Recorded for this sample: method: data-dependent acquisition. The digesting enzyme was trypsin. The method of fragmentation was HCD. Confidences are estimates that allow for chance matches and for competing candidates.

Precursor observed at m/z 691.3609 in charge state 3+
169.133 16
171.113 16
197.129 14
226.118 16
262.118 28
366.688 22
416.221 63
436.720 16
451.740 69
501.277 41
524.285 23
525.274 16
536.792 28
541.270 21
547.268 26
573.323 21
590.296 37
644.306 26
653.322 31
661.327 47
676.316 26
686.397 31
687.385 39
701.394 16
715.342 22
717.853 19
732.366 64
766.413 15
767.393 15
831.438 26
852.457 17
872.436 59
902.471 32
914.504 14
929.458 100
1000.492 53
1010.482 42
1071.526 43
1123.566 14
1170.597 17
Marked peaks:
y5+ 547.268
y6+ 676.316
y8+ 872.436
y8++ 436.720
y9+ 929.458
y10+ 1000.492
y11+ 1071.526
y12+ 1170.597
b2+ 262.118
b6+ 590.296
b7+ 661.327
b8+ 732.366
b9+ 831.438
b10+ 902.471
internal-PV-CO 169.133
internal-AV 171.113
internal-PV 197.129
internal-AGP 226.118
Candidate sequences:
#1 (cam)-FGVSAAAAVAVAAGPVEAAEEK (0.45)
Precursor neutral mass: 2071.061 Da